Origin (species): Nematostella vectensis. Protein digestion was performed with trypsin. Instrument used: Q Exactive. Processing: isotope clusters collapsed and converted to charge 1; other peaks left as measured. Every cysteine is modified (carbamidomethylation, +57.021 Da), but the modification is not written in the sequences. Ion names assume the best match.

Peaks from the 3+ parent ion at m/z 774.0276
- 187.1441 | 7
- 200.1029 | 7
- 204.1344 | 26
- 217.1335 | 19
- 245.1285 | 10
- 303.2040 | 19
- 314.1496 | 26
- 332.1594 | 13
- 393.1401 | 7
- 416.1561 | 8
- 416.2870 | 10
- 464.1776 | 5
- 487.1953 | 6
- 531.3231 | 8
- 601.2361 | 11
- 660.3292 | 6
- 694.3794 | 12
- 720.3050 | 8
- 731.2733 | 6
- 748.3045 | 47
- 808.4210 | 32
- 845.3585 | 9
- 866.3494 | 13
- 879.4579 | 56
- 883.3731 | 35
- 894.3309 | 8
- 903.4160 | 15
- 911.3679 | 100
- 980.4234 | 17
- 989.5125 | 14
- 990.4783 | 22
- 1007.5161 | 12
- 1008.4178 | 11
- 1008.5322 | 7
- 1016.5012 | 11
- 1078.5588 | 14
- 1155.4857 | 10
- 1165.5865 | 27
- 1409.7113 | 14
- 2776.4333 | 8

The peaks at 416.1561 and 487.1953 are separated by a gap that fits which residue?
A residue mass of 71.0371, that of alanine (A), matches the observed gap of 71.0392.

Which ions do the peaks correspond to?
* 204.1344 = y2+ +GK
* 303.2040 = y3+ +V
* 416.2870 = y4+ +I
* 694.3794 = y6+ +YD
* 808.4210 = y7+ +N
* 879.4579 = y8+ +A
* 1007.5161 = y9+ +Q
* 1078.5588 = y10+ +A
* 1165.5865 = y11+ +S
* 1409.7113 = y13+ +PF
* 416.1561 = b3+ +YDH
* 487.1953 = b4+ +A
* 601.2361 = b5+ +N
* 748.3045 = b6+ +F
* 911.3679 = b7+ +Y
* 1008.4178 = b8+ +P
* 1155.4857 = b9+ +F
* 989.5125 = y9-H2O+
* 731.2733 = b6-NH3+
* 883.3731 = a7+
* 980.4234 = a8+
* 200.1029 = int(AQ)
* 217.1335 = int(PF-CO)
* 245.1285 = int(PF)
* 314.1496 = int(PFS-H2O)
* 332.1594 = int(PFS)
* 393.1401 = int(NYD)
* 464.1776 = int(ANYD)

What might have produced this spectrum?
#1 YDHANFYPFSAQANYDIVGK [99%]

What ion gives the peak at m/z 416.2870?
The ion y4+ accounts for m/z 416.2870: the last 4 residues (IVGK), charge 1+.